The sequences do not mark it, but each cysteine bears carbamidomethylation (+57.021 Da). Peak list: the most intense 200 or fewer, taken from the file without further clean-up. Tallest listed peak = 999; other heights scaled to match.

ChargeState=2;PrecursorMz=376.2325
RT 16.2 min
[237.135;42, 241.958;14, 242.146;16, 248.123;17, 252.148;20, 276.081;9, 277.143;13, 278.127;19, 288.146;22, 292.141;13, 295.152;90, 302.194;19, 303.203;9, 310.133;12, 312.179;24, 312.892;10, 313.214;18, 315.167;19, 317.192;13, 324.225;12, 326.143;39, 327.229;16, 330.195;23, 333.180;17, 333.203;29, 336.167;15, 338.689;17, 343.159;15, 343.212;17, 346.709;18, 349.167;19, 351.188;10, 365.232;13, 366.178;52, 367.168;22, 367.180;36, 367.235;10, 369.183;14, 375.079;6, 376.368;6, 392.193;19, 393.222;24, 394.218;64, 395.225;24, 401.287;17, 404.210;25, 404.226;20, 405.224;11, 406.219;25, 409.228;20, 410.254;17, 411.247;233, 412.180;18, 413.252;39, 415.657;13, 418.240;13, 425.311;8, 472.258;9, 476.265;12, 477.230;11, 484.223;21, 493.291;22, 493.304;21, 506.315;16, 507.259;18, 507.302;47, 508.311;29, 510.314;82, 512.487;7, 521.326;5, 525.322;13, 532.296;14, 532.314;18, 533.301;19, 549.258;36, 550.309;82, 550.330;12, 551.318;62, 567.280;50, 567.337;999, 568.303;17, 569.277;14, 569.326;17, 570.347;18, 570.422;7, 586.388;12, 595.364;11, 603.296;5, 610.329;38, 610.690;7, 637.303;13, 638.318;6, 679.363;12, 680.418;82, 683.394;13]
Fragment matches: int VH = 237.14, b(3) = 242.15, y(2)-NH3 = 295.15, y(2) = 312.18, int GVVH = 393.22, y(3)-NH3 = 394.22, y(3)-NH3 M+1 = 395.23, y(3) = 411.25, y(4)-NH3 = 493.29, y(4) = 510.31, y(5)-NH3 = 550.31, y(5) = 567.34, y(6) = 680.42
Best candidate: ALGVVHR (prob. 99%)
Intensity explained: 55% | Cleavages seen: 5 of 6 | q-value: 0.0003 | Precursor neutral mass: 750.450 Da

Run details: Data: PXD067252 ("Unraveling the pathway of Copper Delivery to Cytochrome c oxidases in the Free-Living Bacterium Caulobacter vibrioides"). Sample source (organism): Caulobacter vibrioides NA1000. Protein digestion was performed with trypsin. These spectra were measured on timsTOF Pro.